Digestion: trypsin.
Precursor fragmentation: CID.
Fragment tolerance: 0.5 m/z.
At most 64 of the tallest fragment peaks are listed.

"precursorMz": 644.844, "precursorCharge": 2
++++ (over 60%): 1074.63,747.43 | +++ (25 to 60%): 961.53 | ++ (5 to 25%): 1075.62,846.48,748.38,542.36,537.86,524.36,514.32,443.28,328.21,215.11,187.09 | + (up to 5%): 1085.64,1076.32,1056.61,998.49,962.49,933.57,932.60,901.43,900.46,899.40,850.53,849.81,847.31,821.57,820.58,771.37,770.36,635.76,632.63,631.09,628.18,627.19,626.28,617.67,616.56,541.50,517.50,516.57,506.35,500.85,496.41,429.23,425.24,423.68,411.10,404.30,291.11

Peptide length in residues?
A total of 12 residues.

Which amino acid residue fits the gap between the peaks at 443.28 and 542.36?
The peaks are 99.08 apart, matching valine (V) with residue mass 99.07.

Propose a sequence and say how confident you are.
- TILDVPMDLSGK - 0.99

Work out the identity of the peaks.
  215.11 b2
  328.21 b3
  404.30 y4
  425.24 b4-H2O
  443.28 b4
  514.32 a5
  524.36 b5-H2O
  537.86 y10++
  542.36 b5
  635.76 precursor-H2O++
  747.43 y7
  748.38 y7 isotope
  770.36 b7
  846.48 y8
  847.31 y8 isotope
  961.53 y9
  962.49 y9 isotope
  1074.63 y10
  1075.62 y10 isotope

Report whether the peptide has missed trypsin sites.
None present.